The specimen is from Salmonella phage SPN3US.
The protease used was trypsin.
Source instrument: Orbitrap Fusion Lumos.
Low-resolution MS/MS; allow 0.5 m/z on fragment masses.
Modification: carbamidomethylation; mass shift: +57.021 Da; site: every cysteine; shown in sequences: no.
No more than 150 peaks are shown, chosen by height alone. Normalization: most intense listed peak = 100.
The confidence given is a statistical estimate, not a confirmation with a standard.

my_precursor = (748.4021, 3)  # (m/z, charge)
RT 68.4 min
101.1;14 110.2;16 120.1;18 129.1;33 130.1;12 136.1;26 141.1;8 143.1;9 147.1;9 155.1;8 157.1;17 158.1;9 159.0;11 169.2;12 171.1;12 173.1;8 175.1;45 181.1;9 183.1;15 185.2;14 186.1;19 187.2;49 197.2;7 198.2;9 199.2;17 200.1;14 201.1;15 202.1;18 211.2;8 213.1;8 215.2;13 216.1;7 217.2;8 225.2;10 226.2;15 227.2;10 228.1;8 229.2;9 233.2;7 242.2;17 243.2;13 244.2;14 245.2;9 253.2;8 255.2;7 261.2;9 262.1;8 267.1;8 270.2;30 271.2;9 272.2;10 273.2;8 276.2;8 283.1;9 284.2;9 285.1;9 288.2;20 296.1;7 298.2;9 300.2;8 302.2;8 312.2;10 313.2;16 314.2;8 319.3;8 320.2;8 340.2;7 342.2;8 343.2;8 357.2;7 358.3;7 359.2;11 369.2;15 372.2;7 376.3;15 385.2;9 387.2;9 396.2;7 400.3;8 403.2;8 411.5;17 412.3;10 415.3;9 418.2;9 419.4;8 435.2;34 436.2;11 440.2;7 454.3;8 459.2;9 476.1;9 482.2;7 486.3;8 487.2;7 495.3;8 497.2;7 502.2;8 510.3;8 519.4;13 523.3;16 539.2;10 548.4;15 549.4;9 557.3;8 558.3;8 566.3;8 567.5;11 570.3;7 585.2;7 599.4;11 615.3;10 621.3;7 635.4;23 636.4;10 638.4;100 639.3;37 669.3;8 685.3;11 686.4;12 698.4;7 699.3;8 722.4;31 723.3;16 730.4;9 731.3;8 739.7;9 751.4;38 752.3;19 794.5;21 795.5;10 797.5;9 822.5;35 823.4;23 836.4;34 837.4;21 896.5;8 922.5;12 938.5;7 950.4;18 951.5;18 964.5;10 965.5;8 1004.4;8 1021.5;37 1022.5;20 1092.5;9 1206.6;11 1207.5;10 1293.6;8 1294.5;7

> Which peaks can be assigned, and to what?
175.1 is y(1); 288.2 is y(2); 435.2 is y(3); 548.4 is y(4); 635.4 is y(5); 722.4 is y(6); 836.4 is y(7); 964.5 is y(8); 1021.5 is y(9); 1092.5 is y(10); 1206.6 is y(12); 1293.6 is y(13); 523.3 is b(5); 638.4 is b(6); 751.4 is b(7); 376.3 is b(7)++; 822.5 is b(8); 950.4 is b(9); 519.4 is b(10)++; 157.1 is y(1)-H2O; 418.2 is y(3)-NH3; 621.3 is b(6)-NH3; 129.1 is a(1); 242.2 is a(2); 495.3 is a(5); 270.2 is b(2) or y(2)-H2O; 794.5 is a(8) or y(16)-H2O++; 120.1 is imm(F); 436.2 is y(3) M+1; 636.4 is y(5) M+1; 639.3 is b(6) M+1; 723.3 is y(6) M+1; 752.3 is b(7) M+1; 823.4 is b(8) M+1; 837.4 is y(7) M+1; 965.5 is y(8) M+1; 1022.5 is y(9) M+1; 1207.5 is y(12) M+1; 1294.5 is y(13) M+1

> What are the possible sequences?
1) RLPGVDIAQSGGAGQNSSIFIR	confident